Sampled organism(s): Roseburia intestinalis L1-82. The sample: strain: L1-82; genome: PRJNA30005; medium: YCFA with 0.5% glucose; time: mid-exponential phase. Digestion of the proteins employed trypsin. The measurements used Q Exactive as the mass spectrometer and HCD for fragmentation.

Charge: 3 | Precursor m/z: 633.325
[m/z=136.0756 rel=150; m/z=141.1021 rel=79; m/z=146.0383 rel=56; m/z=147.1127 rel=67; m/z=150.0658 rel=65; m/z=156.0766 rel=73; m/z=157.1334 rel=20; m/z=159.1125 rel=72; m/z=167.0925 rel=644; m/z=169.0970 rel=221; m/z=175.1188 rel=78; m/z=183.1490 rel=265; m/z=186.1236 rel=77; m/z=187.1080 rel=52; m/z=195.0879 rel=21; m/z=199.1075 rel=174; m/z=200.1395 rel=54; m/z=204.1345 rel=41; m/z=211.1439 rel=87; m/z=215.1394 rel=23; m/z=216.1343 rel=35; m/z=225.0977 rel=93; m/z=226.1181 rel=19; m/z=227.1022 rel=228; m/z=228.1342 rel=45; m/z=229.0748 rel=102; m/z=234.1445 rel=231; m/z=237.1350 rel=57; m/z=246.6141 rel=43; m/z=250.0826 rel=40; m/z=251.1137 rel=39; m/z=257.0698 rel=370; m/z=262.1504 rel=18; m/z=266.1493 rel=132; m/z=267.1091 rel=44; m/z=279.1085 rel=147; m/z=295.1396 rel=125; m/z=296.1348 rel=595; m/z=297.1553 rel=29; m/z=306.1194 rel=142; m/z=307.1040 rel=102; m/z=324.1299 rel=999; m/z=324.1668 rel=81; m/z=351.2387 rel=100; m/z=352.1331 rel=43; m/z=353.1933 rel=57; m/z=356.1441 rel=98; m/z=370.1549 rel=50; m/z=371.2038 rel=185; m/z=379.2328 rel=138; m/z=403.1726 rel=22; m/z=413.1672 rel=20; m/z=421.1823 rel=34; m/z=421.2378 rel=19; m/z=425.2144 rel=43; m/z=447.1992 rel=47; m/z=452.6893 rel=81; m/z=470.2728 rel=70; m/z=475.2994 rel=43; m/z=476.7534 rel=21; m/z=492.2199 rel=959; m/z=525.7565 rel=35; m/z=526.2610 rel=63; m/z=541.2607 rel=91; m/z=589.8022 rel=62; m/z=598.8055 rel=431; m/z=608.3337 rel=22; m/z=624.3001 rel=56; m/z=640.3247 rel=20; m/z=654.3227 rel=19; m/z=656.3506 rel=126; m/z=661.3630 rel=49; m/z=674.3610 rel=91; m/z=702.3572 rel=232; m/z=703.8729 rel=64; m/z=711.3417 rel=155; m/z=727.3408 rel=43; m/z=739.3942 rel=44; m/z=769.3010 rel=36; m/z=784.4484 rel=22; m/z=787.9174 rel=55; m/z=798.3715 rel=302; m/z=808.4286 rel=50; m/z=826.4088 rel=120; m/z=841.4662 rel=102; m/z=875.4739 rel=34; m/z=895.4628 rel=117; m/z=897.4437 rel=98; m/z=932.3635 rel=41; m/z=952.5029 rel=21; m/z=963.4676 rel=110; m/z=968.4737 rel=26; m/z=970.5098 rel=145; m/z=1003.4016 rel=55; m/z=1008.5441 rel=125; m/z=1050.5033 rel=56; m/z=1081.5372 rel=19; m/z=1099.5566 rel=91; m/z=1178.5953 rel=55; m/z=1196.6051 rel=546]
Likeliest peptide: (+57.02)-HEPAPIPEEGKWVHSK
How sure: 80%
Other contenders: H(+57.02)EPAPIPEEGKWVHSK (prob. 5%)
Protein: NIF system FeS cluster assembly NifU N-terminal domain-containing protein (RIL182_01791, C7GFG2) | Position in protein: 19-34 | Species: Roseburia intestinalis
Fragment annotation (top candidate): 141.10 internal PA-CO | 147.11 y(1) | 167.09 a(1) | 169.10 internal PA | 183.15 internal PI-CO | 186.12 internal GK | 195.09 b(1) | 199.11 internal EP-CO | 211.14 internal PI | 216.13 y(2)-H2O | 225.10 internal HS | 227.10 internal EP | 234.14 y(2) | 237.14 internal VH | 246.61 b(4)^2 | 266.15 internal PAP | 295.14 b(5)^2 | 296.13 a(2) | 306.12 b(2)-H2O | 324.13 b(2) | 324.17 internal VHS | 353.19 y(3)-H2O | 356.14 internal PEE | 371.20 y(3) | 379.23 internal PAPI | 403.17 b(3)-H2O | 413.17 internal PEEG | 421.18 b(3) | 421.24 y(7)^2 | 470.27 y(4) | 476.75 y(8)-H2O^2 | 492.22 b(4) | 541.26 internal PEEGK | 589.80 y(10)-H2O^2 | 598.81 y(10)^2 | 656.35 y(5) | 674.36 a(6) | 702.36 b(6) | 703.87 y(12)^2 | 727.34 internal PEEGKW | 739.39 y(13)^2 | 784.45 y(6) | 787.92 y(14)^2 | 841.47 y(7) | 952.50 y(8)-H2O | 970.51 y(8) | 1081.54 y(9)-H2O | 1099.56 y(9) | 1178.60 y(10)-H2O | 1196.61 y(10)